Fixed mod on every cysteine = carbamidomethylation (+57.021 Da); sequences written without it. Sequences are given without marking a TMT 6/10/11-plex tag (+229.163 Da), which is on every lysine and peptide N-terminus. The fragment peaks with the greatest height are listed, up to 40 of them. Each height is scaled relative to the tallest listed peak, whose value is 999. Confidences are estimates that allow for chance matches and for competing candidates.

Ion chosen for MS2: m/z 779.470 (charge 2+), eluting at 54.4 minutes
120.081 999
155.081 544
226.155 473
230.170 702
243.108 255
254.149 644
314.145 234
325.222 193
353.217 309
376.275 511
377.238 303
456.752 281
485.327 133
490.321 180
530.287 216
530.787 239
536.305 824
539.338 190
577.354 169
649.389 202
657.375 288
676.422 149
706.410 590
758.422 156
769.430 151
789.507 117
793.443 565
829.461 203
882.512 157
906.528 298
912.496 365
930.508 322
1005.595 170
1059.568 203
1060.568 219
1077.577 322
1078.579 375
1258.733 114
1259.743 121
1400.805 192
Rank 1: FLSVLTEYK 0.99
Modified residues: only the fixed ones; Elemental formula: C69[13C]8H122N12[15N]2O19; Calculated monoisotopic mass: 1556.9220 Da; Share of listed intensity explained: 29%; Bonds covered: 7 of 8; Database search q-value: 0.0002; Source protein: Protein HflK (hflK, A0A6P1ZMT4); Protein's organism: Oceanidesulfovibrio marinus; Measured neutral mass: 1556.925 Da
Assigned peaks:
120.081 999 Imm-F
155.081 544 unknown
226.155 473 unknown
230.170 702 cleaved tag
243.108 255 unknown
254.149 644 unknown
314.145 234 unknown
325.222 193 unknown
353.217 309 unknown
376.275 511 y1
377.238 303 b1
456.752 281 unknown
485.327 133 unknown
490.321 180 b2
530.287 216 unknown
530.787 239 unknown
536.305 824 unknown
539.338 190 y2
577.354 169 b3
649.389 202 unknown
657.375 288 unknown
676.422 149 b4
706.410 590 unknown
758.422 156 unknown
769.430 151 y4
789.507 117 b5
793.443 565 unknown
829.461 203 unknown
882.512 157 y5
906.528 298 unknown
912.496 365 unknown
930.508 322 unknown
1005.595 170 unknown
1059.568 203 unknown
1060.568 219 unknown
1077.577 322 unknown
1078.579 375 unknown
1258.733 114 unknown
1259.743 121 unknown
1400.805 192 unknown

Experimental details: The biological material was derived from Oceanidesulfovibrio marinus. Experimental condition: run type: fraction series; strain: CS1; material: cells. Protease for the digest: trypsin. Acquisition: HCD on Q Exactive Plus.